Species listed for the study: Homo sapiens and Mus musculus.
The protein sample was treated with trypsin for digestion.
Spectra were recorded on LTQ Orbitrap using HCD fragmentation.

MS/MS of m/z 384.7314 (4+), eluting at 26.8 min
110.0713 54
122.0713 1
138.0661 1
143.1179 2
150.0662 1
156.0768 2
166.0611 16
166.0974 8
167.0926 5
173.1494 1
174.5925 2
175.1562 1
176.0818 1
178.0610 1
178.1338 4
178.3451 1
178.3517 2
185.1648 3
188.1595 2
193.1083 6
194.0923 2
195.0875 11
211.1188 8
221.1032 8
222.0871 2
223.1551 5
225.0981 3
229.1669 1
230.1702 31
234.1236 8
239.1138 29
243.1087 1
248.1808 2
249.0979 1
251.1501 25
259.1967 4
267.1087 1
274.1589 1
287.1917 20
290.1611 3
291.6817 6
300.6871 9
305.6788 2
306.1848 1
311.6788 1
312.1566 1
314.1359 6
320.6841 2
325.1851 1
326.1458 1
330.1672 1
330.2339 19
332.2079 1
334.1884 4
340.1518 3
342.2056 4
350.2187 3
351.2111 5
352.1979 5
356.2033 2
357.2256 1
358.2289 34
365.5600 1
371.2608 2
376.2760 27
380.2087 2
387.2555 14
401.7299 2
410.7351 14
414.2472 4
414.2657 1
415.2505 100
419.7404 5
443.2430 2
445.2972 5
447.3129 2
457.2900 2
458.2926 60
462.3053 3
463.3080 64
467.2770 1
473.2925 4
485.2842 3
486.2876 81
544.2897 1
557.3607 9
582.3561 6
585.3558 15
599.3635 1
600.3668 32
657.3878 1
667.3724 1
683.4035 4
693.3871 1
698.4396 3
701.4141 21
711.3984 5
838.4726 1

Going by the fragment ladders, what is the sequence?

The precursor appears at m/z 384.7314 with charge 4+; its neutral mass is 1534.896 Da.

y ladder from the C-terminus, baseline water + proton = 19.018:
y1 376.2760: +357.2582 = K(+229.16)
y2 463.3080: +87.0320 = S
y3 600.3668: +137.0588 = H
y4 701.4141: +101.0473 = T
y5 838.4726: +137.0585 = H
Gap between the last y ion and the whole peptide (MH+): 697.43 = residues not identified by this step

b ladder, read from the N-terminal end, beginning with a proton (1.007):
b1 287.1917: +286.1844 = G with the terminal +229.16
b2 358.2289: +71.0372 = A
b3 415.2505: +57.0216 = G
b4 486.2876: +71.0371 = A
b5 585.3558: +99.0682 = V
b6 698.4396: +113.0838 = L/I

The assignment is [TMT6plex]-GAGAVIHTHSK[TMT6plex], and calculation gives its mass as 1534.899 Da. Telling L from I takes more than these masses.

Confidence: 0.99
Fragment matches:
| m/z | ion |
|---|---|
| 376.2760 | y1+ |
| 463.3080 | y2+ |
| 600.3668 | y3+ |
| 300.6871 | y3++ |
| 701.4141 | y4+ |
| 351.2111 | y4++ |
| 838.4726 | y5+ |
| 419.7404 | y5++ |
| 287.1917 | b1+ |
| 358.2289 | b2+ |
| 415.2505 | b3+ |
| 486.2876 | b4+ |
| 585.3558 | b5+ |
| 698.4396 | b6+ |
| 445.2972 | y2-H2O+ |
| 223.1551 | y2-H2O++ |
| 582.3561 | y3-H2O+ |
| 291.6817 | y3-H2O++ |
| 683.4035 | y4-H2O+ |
| 342.2056 | y4-H2O++ |
| 410.7351 | y5-H2O++ |
| 467.2770 | y6-H2O++ |
| 259.1967 | a1+ |
| 330.2339 | a2+ |
| 387.2555 | a3+ |
| 458.2926 | a4+ |
| 557.3607 | a5+ |
| 211.1188 | internal HT-CO |
| 221.1032 | internal HT-H2O |
| 225.0981 | internal HS |
| 239.1138 | internal HT |
| 251.1501 | internal IH |
| 326.1458 | internal THS |
| 334.1884 | internal IHT-H2O |
| 350.2187 | internal VIH |
| 352.1979 | internal IHT |
| 110.0713 | imm H |
| 230.1702 | whole tag |